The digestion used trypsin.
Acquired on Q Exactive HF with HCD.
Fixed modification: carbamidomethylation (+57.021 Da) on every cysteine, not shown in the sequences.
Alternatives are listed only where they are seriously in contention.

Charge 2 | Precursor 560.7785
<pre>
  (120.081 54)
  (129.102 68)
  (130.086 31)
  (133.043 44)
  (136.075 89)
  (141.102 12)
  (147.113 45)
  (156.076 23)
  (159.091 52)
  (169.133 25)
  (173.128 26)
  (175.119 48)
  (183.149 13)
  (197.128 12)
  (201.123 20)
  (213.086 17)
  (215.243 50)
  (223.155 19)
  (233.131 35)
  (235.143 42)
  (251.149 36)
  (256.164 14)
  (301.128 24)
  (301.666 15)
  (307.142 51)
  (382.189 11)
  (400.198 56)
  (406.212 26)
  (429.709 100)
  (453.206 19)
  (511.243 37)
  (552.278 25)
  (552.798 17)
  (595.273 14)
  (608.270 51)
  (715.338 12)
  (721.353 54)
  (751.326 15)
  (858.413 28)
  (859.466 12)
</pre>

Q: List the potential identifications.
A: VYHLSDVCK [high]

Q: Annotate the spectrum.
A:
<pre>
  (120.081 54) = ?
  (129.102 68) = y1-H2O+
  (130.086 31) = y1-NH3+
  (133.043 44) = Imm-C(cam)
  (136.075 89) = Imm-Y
  (141.102 12) = ?
  (147.113 45) = y1+
  (156.076 23) = ?
  (159.091 52) = ?
  (169.133 25) = ?
  (173.128 26) = LS-CO internal
  (175.119 48) = ?
  (183.149 13) = ?
  (197.128 12) = ?
  (201.123 20) = LS internal
  (213.086 17) = ?
  (215.243 50) = ?
  (223.155 19) = HL-CO internal
  (233.131 35) = ?
  (235.143 42) = a2+
  (251.149 36) = HL internal
  (256.164 14) = ?
  (301.128 24) = YH internal
  (301.666 15) = ?
  (307.142 51) = y2+
  (382.189 11) = b3-H2O+
  (400.198 56) = b3+
  (406.212 26) = y3+
  (429.709 100) = y7++
  (453.206 19) = HLSD internal
  (511.243 37) = y8++
  (552.278 25) = ?
  (552.798 17) = ?
  (595.273 14) = ?
  (608.270 51) = y5+
  (715.338 12) = b6+
  (721.353 54) = y6+
  (751.326 15) = ?
  (858.413 28) = y7+
  (859.466 12) = ?
</pre>

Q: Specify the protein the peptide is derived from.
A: Immunoglobulin J chain (Jchain, P01592), residues 83 to 91.